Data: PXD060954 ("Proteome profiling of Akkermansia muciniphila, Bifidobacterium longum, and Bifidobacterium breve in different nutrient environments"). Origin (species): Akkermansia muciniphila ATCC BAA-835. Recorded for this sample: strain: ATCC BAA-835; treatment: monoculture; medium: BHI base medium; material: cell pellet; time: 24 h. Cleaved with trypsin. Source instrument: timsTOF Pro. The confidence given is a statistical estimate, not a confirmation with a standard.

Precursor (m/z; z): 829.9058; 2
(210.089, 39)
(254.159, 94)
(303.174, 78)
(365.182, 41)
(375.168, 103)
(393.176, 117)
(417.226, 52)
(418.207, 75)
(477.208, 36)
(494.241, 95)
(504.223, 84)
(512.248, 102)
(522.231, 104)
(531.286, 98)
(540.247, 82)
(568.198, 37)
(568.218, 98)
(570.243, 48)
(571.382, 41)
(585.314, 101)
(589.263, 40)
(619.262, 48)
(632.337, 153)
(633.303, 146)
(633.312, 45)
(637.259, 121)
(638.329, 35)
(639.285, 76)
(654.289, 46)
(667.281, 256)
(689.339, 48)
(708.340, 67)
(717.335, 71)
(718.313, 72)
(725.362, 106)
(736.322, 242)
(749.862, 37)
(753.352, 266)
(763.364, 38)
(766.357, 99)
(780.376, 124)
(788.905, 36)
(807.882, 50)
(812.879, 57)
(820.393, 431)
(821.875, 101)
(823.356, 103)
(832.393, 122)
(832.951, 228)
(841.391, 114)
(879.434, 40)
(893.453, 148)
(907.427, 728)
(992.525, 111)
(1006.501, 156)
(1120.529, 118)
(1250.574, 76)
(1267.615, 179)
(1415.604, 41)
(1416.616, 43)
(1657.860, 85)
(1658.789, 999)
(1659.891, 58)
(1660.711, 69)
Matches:
1. RPYC(triox)VVLFDEIEK - high
Mods: trioxidation on C4
Elemental formula: C74H115N17O24S
Mass error: -3.1 ppm
Backbone bonds with an ion: 7 of 12
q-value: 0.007
Source protein: Chaperone protein ClpB (clpB, B2UQD4)
Fragment annotation: 633.312 [y5], 780.376 [y6 +F], 893.453 [y7 +L], 992.525 [y8 +V], 254.159 [b2 +RP], 417.226 [b3 +Y], 568.218 [b4 +C(triox)], 667.281 [b5 +V], 766.357 [b6 +V], 879.434 [b7 +L], 763.364 [y6-NH3], 375.168 [b6-NH3(2+)]